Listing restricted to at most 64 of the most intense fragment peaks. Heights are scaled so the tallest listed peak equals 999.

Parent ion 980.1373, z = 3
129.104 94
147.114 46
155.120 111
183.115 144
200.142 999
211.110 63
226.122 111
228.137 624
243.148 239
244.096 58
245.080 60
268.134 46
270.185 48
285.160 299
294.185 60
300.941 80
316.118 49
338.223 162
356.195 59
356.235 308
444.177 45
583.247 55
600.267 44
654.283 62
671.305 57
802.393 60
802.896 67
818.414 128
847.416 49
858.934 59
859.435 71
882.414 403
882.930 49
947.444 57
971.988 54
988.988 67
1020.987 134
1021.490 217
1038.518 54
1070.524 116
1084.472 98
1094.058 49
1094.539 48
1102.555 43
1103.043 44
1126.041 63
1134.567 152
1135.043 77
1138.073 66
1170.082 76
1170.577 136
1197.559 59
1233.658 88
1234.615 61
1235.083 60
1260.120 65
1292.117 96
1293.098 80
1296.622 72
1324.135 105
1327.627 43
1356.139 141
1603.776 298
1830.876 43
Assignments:
- 147.114: y1
- 294.185: y2
- 183.115: y3^2
- 882.414: y8
- 1084.472: y10
- 1197.559: y11
- 1296.622: y12
- 847.416: y15^2
- 882.930: y16^2
- 947.444: y17^2
- 1020.987: y18^2
- 1070.524: y19^2
- 1170.082: y21^2
- 1292.117: y23^2
- 1327.627: y24^2
- 1356.139: y25^2
- 228.137: b2
- 285.160: b3
- 356.195: b4
- 600.267: b6
- 671.305: b7
- 129.104: y1-18
- 818.414: y8-64
- 988.988: y18-64^2
- 1038.518: y19-64^2
- 1126.041: y20-17^2
- 1138.073: y21-64^2
- 1324.135: y25-64^2
- 211.110: b2-17
- 268.134: b3-17
- 583.247: b6-17
- 654.283: b7-17
- 200.142: a2
- 244.096: int. GAD
- 245.080: int. DE
- 316.118: int. ADE
- 444.177: int. DEAQ
- 1021.490: y18^2 isotope
- 1170.577: y21^2 isotope
Likeliest peptide: NLGADEAQVFEAHLM[Oxidation]VLSDPEM[Oxidation]SGAFK - confident, 99%
Chemical formula: C127H196N32O44S2
Calculated monoisotopic mass: 2937.3525 Da
Mass error: +12.8 ppm
Backbone bonds with an ion: 17 of 26
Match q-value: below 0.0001
Order not shown by the fragments: N1-L2, D5-E6, H13-M15, S18-D19, P20-G24

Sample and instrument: The enzyme used for digestion was trypsin. Instrument = Q Exactive HF-X; fragmentation = HCD.